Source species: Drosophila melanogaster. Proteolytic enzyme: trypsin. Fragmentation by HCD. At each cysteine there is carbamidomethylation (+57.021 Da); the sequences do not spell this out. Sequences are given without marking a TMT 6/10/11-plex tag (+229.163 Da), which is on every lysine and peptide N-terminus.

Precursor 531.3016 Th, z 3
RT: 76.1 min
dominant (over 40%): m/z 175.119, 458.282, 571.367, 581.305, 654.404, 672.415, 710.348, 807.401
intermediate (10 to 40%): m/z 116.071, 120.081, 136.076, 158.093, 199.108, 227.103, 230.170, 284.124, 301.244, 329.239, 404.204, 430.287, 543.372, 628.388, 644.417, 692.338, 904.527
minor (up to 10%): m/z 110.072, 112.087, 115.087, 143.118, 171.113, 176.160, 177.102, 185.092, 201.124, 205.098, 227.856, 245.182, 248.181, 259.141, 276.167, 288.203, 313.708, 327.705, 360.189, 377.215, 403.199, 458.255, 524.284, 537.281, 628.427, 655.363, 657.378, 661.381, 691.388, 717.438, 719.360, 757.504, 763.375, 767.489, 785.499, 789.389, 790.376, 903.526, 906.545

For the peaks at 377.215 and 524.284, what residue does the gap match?
It works out to 147.069, which fits phenylalanine (F) (residue mass 147.068).

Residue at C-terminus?
Arginine, symbol R.

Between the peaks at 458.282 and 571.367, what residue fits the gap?
Spacing 113.085 -> leucine or isoleucine (L/I), residue mass 113.084.

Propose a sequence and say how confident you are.
VELTLPEGFTTR
ID confidence: 99%

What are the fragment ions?
immonium R-NH3 (112.087), immonium F (120.081), y1-NH3 (158.093), y1 (175.119), int(GF-CO) (177.102), int(PE-CO) (199.108), int(GF) (205.098), int(PE) (227.103), intact tag (230.170), y2-NH3 (259.141), y2 (276.167), int(PEG) (284.124), a1 (301.244), b1 (329.239), y3-NH3 (360.189), y3 (377.215), y7++ (404.204), a2 (430.287), b2 (458.282), y4 (524.284), a3 (543.372), b3 (571.367), y5 (581.305), a4 (644.417), b4-H2O (654.404), b4 (672.415), y6-H2O (692.338), y6 (710.348), a5 (757.504), b5-H2O (767.489), b5 (785.499), y7-H2O (789.389), y7-NH3 (790.376), y7 (807.401)

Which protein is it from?
Coatomer subunit gamma (gammaCOP, Q8I0G5), residues 686 to 697 (other genes whose proteins hold it: 1).